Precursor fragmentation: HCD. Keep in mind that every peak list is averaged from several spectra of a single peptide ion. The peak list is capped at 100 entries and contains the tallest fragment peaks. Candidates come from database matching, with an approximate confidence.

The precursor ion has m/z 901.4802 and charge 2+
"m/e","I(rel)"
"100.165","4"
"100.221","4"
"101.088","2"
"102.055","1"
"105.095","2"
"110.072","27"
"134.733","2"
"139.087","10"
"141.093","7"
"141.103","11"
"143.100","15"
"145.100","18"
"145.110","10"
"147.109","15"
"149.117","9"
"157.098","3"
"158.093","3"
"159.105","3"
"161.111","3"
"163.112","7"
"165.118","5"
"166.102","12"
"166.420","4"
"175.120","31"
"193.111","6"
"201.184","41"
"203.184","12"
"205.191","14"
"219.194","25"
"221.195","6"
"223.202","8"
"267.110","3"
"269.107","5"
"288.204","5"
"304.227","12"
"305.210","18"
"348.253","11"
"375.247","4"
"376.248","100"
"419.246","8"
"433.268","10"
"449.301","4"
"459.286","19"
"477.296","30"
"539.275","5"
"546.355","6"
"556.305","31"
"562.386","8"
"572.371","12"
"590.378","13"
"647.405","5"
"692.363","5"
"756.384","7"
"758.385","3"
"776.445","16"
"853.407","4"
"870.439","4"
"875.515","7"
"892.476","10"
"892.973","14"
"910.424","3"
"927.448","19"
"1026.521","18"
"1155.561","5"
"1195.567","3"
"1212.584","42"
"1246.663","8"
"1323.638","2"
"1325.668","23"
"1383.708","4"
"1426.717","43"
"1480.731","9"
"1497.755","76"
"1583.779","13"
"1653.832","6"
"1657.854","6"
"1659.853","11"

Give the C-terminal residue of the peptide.
R (arginine).

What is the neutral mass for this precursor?
The neutral mass is 1800.946 Da, from (m/z − 1.00728) × 2.

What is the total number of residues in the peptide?
14 residues.

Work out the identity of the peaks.
376.25: b1
1426.72: y13
1212.58: y11
175.12: y1
556.31: y4
477.30: b2
110.07: imm(H)
1325.67: y12
927.45: y8
459.29: b2-H2O
1026.52: y9
305.21: cleaved tag
776.45: b5
892.97: prec-NH3++
590.38: b3
572.37: b3-H2O
348.25: a1
892.48: prec-H2O++
1246.66: b10
419.25: y3
562.39: a3
756.38: y6
875.52: b6
269.11: int(HM)
692.36: b11++
539.28: y4-NH3
647.41: b4
1155.56: y10
288.20: y2
449.30: a2
1383.71: b11
853.41: y7-NH3
1195.57: y11-NH3
158.09: y1-NH3
157.10: int(VG)
267.11: int(EH)
910.42: y8-NH3
102.06: imm(E)

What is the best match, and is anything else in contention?
(itraq8)-ATLGEVGNAEHMLR (99%)

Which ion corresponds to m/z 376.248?
The peak at m/z 376.248 is assigned to b1, which represents the first residue (A), charge 1+.

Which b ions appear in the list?
b1, b2, b3, b4, b5, b6, b10 and b11.

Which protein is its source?
Large ribosomal subunit protein uL2 (rplB, P60422), residues 190 to 203.